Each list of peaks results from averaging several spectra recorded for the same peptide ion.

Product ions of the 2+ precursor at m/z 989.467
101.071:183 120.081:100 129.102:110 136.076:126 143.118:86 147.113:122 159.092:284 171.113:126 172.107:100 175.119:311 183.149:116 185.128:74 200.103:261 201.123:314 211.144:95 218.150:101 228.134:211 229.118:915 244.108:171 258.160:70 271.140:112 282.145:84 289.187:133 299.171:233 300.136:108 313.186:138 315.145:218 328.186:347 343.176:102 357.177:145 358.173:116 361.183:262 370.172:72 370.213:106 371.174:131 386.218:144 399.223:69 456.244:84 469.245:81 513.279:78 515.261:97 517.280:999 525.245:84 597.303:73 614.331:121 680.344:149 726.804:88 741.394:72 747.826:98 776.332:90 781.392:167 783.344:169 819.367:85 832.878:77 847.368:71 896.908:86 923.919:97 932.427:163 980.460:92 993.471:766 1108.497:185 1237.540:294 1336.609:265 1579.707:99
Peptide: VEVAGWVEDPDTYPMAAK (favoured); else VEVAGWVEDPN(deam)TYPMAAK (outside chance)
Fragment ions for the first candidate:
129.10  y1-H2O
136.08  Y immonium
143.12  internal VA-CO
147.11  y1
159.09  W immonium
171.11  internal VA
201.12  a2
218.15  y2
228.13  internal VAG
229.12  b2
244.11  internal GW
289.19  y3
300.14  internal PMA
315.15  internal AGW
328.19  b3
343.18  internal GWV
357.18  internal EVAG
371.17  internal PMAA
399.22  b4
456.24  b5
517.28  y5
680.34  y6
741.39  b7
781.39  y7
980.46  prec-H2O 2+
993.47  y9
1108.50  y10
1237.54  y11
1336.61  y12
1579.71  y14

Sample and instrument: This one is from Escherichia coli. Ion dissociation was performed by HCD.